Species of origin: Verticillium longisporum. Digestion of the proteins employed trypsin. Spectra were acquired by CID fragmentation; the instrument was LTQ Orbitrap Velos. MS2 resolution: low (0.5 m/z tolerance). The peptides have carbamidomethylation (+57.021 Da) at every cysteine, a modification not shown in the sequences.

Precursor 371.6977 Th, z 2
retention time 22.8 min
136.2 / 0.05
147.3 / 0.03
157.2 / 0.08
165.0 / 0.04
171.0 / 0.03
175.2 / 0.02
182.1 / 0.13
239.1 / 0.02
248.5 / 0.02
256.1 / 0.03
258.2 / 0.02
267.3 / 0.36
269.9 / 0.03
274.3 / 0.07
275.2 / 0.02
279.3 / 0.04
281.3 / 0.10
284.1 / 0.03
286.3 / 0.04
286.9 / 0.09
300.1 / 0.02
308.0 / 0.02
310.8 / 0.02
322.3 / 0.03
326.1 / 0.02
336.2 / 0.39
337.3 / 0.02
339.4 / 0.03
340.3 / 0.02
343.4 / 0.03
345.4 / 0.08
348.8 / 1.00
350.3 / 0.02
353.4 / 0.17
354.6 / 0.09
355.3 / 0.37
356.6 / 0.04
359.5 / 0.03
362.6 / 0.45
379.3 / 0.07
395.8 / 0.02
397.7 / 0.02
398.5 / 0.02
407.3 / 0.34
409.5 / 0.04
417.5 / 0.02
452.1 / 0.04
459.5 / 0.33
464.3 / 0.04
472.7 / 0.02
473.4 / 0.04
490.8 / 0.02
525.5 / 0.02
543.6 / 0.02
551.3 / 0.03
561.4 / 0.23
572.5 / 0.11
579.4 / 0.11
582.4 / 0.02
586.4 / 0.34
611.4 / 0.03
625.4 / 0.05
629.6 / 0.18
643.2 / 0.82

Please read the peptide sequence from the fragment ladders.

The precursor ion (m/z 371.6977, charge 2+) has a neutral mass of 741.381 Da.

The y series is read from the C-terminus and starts from water plus a proton (19.018):
y1 182.1: +163.1 = Y
y2 279.3: +97.2 = P
y3 336.2: +56.9 = G
y4 473.4: +137.2 = H
y5 586.4: +113.0 = L/I
y6 643.2: +56.8 = G
Mass difference, last y ion to MH+: 99.2 = V

b ladder, starting at 1.007 for a proton, read from the N-terminus:
b(n) 157.2: +156.2 = perhaps R, or G + V (order unknown)
b(n) 407.3: +250.1 = perhaps H + L/I, or S + Y (order unknown)
b(n) 464.3: +57.0 = G
b(n) 561.4: +97.1 = P
Gap between the last b ion and the whole peptide (MH+, less water): 163.0 = Y

Assigned peptide VGLHGPY, theoretical mass 741.381 Da. The ladders do not distinguish L from I.

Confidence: high, 99%
Annotated peaks:
643.2: y6+
362.6: precursor-H2O++
336.2: y3+
407.3: b4+
586.4: y5+
561.4: b6+
182.1: y1+
281.3: b6++
157.2: b2+
136.2: immonium Y
279.3: y2+
464.3: b5+
473.4: y4+